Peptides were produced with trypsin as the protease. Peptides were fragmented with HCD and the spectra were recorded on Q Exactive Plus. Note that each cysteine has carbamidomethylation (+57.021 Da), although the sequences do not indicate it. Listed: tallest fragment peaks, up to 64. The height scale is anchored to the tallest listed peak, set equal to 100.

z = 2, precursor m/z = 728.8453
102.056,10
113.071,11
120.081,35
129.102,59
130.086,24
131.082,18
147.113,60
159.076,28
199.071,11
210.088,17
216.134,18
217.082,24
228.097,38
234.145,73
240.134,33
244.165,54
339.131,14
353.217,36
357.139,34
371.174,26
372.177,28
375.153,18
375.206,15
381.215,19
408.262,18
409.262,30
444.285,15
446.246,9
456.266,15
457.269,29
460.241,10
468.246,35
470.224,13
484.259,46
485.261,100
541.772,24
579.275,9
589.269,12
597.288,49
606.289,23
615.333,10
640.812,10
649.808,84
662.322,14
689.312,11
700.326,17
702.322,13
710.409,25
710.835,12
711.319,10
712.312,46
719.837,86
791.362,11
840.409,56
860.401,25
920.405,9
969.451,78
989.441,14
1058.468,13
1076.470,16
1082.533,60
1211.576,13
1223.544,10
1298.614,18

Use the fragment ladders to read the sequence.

Charge 2+ and m/z 728.8453 put the neutral mass of the precursor at 1455.676 Da.

y series, read from the C-terminus, beginning at water plus a proton (19.018):
y1 147.113: +128.095 = K
y2 234.145: +87.032 = S
y3 381.215: +147.070 = F
y4 468.246: +87.031 = S
y5 597.288: +129.042 = E
y6 712.312: +115.024 = D
y7 840.409: +128.097 = K
y8 969.451: +129.042 = E
y9 1082.533: +113.082 = L/I
y10 1211.576: +129.043 = E
y11 1298.614: +87.038 = S
Step from the last y ion to MH+: 158.07 = tentatively A + S, or G + T, order unknown

Start at 1.007 (a proton) and follow the b series from the N-terminus:
b2 159.076: +158.069 = tentatively A + S, or G + T, order unknown
b4 375.153: +216.077 = tentatively D + T, or E + S, order unknown
b ion 860.401: +485.248 = unidentified residues
b ion 989.441: +129.040 = E
b ion 1076.470: +87.029 = S
b ion 1223.544: +147.074 = F
Gap from the last b ion to MH+ - H2O: 215.13 = tentatively K + S, order unknown

These steps get as far as <gap 158.069>SELEKDESFSK, leaving the gaps open. L = Leu or Ile.

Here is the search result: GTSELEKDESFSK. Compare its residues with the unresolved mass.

158.069: GT, 158.069 by calculation
Total: 1455.673 Da calculated, 1455.676 Da from the precursor.

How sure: 99%
Identified fragments: p-H2O++ at 719.84; y11++ at 649.81; y8 at 969.45; y2 at 234.15; y1 at 147.11; y9 at 1082.53; y1-H2O at 129.10; y7 at 840.41; y5 at 597.29; y6 at 712.31; b3-H2O at 228.10; y4 at 468.25; immonium F at 120.08; b4-H2O at 357.14; internal ELE at 372.18; b2 at 159.08; b8 at 860.40; y9++ at 541.77; y1-NH3 at 130.09; internal SE at 217.08; y10++ at 606.29; y3 at 381.22; b4 at 375.15; y11 at 1298.61; a2 at 131.08; y2-H2O at 216.13; y12++ at 700.33; b10 at 1076.47; b9 at 989.44; y10 at 1211.58; b10-H2O at 1058.47; b5-H2O at 470.22; internal SE-H2O at 199.07; b11 at 1223.54; immonium E at 102.06; y11-H2O++ at 640.81; y5-H2O at 579.28